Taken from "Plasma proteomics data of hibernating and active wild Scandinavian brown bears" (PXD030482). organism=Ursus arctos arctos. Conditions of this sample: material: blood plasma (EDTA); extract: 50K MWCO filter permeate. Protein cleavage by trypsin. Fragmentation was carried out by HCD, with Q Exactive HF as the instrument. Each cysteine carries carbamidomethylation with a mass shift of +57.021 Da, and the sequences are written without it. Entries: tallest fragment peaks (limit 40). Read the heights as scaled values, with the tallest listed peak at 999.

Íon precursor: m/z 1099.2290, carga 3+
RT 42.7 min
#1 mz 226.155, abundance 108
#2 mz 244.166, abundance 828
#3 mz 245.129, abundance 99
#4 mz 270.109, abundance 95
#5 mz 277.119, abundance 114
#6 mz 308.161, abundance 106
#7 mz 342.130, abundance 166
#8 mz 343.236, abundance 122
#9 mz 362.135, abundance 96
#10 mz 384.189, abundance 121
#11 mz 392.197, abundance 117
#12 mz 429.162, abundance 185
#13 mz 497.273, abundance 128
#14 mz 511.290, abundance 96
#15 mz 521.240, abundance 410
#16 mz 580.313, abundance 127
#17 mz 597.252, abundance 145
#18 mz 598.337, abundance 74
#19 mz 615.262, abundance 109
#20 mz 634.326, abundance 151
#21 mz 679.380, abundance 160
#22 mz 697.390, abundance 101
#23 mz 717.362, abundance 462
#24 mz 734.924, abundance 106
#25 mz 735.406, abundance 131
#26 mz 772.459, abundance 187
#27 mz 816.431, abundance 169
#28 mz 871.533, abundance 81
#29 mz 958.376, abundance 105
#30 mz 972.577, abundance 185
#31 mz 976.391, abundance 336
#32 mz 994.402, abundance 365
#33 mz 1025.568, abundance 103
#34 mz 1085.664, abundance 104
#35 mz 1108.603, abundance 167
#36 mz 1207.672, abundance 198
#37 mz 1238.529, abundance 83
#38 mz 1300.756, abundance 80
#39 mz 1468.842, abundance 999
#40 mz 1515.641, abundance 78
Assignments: {"226.155": "y2-H2O", "244.166": "y2", "245.129": "int PF", "277.119": "int FE", "342.130": "int PED", "343.236": "y3", "362.135": "b3-H2O", "384.189": "int PASQ", "392.197": "int PFF", "429.162": "int PEDS", "497.273": "int PASQL", "521.240": "int PFFE", "615.262": "int PEDSSV", "634.326": "int PFFEI", "734.924": "y14 2+", "772.459": "y7", "871.533": "y8", "972.577": "y9", "976.391": "b9-H2O", "994.402": "b9", "1085.664": "y10", "1238.529": "b11", "1300.756": "y12", "1468.842": "y14"}
Best hit: YSEPEDSSVPFFEITVPASQLTVSQLTVPK (prob. 90%)
Formula: C150H231N33O50
Calculated monoisotopic mass: 3294.6548 Da
Intensity explained: 69%
Bonds covered: 10 of 29
Order taken from the database: Y1-V9, P10-F11, F12-V16, P17-A18, S19-Q20, S24-T27, P29-K30